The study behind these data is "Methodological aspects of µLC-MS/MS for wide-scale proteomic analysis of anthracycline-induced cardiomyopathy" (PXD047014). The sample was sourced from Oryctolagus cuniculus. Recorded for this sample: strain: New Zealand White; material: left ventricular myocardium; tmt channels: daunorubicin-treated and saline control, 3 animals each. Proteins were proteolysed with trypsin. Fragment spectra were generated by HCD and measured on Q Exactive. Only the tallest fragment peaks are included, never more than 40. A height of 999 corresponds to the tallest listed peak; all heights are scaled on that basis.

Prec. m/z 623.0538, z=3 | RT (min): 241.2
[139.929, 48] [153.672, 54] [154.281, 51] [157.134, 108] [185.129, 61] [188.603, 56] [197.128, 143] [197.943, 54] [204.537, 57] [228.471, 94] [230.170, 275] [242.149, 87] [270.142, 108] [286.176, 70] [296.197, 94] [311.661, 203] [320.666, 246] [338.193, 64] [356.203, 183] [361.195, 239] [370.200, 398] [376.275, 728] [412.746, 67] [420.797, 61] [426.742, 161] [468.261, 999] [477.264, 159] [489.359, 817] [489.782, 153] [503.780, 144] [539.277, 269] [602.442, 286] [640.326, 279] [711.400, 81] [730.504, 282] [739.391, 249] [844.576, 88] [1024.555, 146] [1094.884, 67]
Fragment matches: 157.134 (int. AL-CO) | 185.129 (int. AL) | 230.170 (whole tag) | 242.149 (int. ALG) | 270.142 (b3++) | 286.176 (int. LTA) | 311.661 (b4-H2O++) | 320.666 (b4++) | 361.195 (b5-H2O++) | 370.200 (b5++) | 376.275 (y1+) | 426.742 (b6++) | 468.261 (b7-H2O++) | 477.264 (b7++) | 489.359 (y2+) | 503.780 (b8-H2O++) | 539.277 (b3+) | 602.442 (y3+) | 640.326 (b4+) | 711.400 (a5+) | 730.504 (y5+) | 739.391 (b5+) | 1024.555 (b8+)
Possible identities:
- [TMT6plex]-HGN[Deamidated]TVLTALGAILK[TMT6plex] (confidence 0.95)
Modified residues: a TMT 6/10/11-plex tag on the N-terminus, deamidation on N3 and a TMT 6/10/11-plex tag on K14 | Monoisotopic mass: 1866.1344 Da | Share of listed intensity explained: 83% | Species: Oryctolagus cuniculus | Residues the ladder does not order: H1-N3, G10-A11